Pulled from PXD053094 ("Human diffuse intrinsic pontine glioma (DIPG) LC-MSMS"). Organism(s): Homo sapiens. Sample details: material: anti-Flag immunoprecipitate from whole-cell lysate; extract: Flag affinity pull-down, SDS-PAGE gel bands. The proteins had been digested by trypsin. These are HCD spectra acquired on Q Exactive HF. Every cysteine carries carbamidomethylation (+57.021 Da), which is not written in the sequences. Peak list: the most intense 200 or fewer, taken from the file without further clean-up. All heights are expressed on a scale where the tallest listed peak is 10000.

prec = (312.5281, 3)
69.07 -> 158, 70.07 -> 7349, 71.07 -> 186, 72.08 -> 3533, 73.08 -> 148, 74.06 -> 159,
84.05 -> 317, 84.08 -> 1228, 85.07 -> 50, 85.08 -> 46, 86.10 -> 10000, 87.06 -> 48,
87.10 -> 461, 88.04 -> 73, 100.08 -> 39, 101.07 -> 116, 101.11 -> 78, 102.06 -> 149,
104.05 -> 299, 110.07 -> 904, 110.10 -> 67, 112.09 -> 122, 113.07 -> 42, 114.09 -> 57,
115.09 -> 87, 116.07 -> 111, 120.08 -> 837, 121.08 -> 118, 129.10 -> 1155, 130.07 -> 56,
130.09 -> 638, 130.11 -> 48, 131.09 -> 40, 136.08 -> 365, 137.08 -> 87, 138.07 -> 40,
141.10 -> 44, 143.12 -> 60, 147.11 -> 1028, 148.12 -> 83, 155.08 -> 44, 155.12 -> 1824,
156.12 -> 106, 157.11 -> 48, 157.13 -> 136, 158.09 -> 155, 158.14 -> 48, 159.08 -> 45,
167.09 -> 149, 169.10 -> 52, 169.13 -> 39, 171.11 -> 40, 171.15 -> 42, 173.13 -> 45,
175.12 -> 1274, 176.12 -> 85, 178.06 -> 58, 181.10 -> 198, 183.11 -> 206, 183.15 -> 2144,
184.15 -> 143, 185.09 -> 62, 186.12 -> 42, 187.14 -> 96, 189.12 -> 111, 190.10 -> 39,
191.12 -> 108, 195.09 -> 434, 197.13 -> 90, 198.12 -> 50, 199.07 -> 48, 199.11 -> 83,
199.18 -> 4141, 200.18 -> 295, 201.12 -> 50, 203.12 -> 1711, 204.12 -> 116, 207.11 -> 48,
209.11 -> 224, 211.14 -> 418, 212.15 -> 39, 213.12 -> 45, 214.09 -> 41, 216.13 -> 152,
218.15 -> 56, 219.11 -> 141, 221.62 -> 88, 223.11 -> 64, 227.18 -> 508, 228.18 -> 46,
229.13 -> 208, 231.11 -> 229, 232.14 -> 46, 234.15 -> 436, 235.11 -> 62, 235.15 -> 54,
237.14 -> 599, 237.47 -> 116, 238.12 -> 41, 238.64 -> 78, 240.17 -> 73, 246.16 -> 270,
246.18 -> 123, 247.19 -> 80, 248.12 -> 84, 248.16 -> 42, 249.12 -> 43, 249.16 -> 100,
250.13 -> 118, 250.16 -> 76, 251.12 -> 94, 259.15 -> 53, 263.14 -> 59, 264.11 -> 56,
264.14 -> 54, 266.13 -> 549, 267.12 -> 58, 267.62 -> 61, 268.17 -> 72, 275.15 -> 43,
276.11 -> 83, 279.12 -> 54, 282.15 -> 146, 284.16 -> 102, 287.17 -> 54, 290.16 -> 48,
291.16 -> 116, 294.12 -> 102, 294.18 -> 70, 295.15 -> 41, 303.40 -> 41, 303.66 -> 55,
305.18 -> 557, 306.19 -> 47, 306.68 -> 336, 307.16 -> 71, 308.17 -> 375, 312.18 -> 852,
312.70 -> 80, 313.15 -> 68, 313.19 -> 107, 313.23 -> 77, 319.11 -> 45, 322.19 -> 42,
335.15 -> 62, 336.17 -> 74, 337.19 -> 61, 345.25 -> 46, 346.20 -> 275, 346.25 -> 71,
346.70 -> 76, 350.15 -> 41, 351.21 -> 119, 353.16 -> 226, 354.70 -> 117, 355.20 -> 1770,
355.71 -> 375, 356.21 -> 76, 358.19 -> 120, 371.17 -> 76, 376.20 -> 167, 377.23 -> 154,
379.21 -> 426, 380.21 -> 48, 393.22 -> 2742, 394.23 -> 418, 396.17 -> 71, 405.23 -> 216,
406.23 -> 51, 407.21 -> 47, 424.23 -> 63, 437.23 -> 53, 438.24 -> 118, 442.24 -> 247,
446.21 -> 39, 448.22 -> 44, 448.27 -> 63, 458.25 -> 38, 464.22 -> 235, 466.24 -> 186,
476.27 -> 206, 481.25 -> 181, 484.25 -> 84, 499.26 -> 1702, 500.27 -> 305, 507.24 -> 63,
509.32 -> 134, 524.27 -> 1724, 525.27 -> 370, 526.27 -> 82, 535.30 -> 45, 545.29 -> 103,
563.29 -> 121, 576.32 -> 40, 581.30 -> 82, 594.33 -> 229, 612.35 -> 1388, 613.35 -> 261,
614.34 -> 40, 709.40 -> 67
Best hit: LIPLGHASK 0.99
Modifications: none
Formula: C43H74N12O11
Monoisotopic mass: 934.5600 Da
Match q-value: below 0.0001
Neutral mass: 934.562 Da
Fragment annotation: 70.07 = immonium P | 71.07 = immonium P M+1 | 74.06 = y1^2 | 84.08 = immonium K-NH3 | 85.08 = immonium K-NH3 M+1 | 86.10 = immonium L/I | 87.10 = immonium L/I M+1 | 101.11 = immonium K | 110.07 = immonium H | 129.10 = y1-H2O | 130.09 = y1-NH3 | 130.11 = y1-H2O M+1 | 131.09 = y1-NH3 M+1 | 143.12 = int. LG-CO | 147.11 = y1 | 148.12 = y1 M+1 | 159.08 = int. AS | 167.09 = int. GH-CO | 171.11 = int. LG | 183.15 = int. IP-CO | 184.15 = int. IP-CO M+1 | 195.09 = int. GH | 199.18 = a2 | 200.18 = a2 M+1 | 211.14 = int. IP | 212.15 = int. IP M+1 | 216.13 = y2-H2O | 221.62 = y4^2 | 227.18 = b2 | 228.18 = b2 M+1 | 234.15 = y2 | 237.14 = y7^3 | 237.47 = y7^3 M+1 | 250.13 = y5^2 | 266.13 = int. GHA | 268.17 = int. PLG | 287.17 = y3-H2O | 305.18 = y3 | 306.19 = y3 M+1 | 306.68 = y6^2 | 308.17 = int. LGH | 346.20 = y7-H2O^2 | 346.70 = y7-H2O^2 M+1 | 353.16 = int. GHAS | 355.20 = y7^2 | 355.71 = y7^2 M+1 | 356.21 = y7^2 M+2 | 379.21 = int. LGHA | 380.21 = int. LGHA M+1 | 405.23 = int. PLGH | 406.23 = int. PLGH M+1 | 424.23 = y4-H2O | 442.24 = y4 | 481.25 = y5-H2O | 499.26 = y5 | 500.27 = y5 M+1 | 563.29 = int. PLGHAS | 594.33 = y6-H2O | 612.35 = y6 | 613.35 = y6 M+1 | 709.40 = y7